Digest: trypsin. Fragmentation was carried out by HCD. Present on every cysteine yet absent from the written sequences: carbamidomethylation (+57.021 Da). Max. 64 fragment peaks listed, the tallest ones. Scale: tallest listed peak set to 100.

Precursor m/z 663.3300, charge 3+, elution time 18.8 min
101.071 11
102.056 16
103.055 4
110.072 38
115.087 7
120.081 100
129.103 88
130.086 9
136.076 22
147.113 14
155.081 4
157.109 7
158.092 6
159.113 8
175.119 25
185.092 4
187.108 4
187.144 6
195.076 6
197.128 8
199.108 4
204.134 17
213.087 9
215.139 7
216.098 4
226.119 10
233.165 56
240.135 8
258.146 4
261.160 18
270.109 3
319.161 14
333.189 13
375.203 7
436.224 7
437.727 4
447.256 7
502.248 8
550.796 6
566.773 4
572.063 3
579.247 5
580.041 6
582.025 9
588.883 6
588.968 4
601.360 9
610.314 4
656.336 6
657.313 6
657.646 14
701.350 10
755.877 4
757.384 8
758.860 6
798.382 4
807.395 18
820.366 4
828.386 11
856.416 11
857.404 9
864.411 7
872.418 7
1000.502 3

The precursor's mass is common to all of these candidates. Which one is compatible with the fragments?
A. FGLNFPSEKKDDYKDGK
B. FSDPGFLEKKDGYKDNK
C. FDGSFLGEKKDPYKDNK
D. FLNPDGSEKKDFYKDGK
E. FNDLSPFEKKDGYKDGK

Option D, FLNPDGSEKKDFYKDGK. Matched b and y fragment ions: 5 for A, 3 for B, 3 for C, 14 for D and 5 for E.

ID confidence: almost certain, 99%
Interpreted peaks: 120.08 immonium F | 129.10 y1-H2O | 233.17 a2 | 136.08 immonium Y | 807.40 y14(2+) | 261.16 b2 | 204.13 y2 | 102.06 immonium E | 147.11 y1 | 319.16 y3 | 657.65 parent-NH3(3+) | 701.35 y12(2+) | 130.09 y1-NH3 | 213.09 int. PD | 240.14 int. EK-H2O | 757.38 y6 | 447.26 y4 | 872.42 y7 | 375.20 b3 | 864.41 y15(2+) | 758.86 y13(2+) | 185.09 int. PD-CO | 258.15 int. EK | 187.11 y2-NH3 | 798.38 y14-H2O(2+) | 610.31 y5 | 1000.50 y8 | 270.11 int. PDG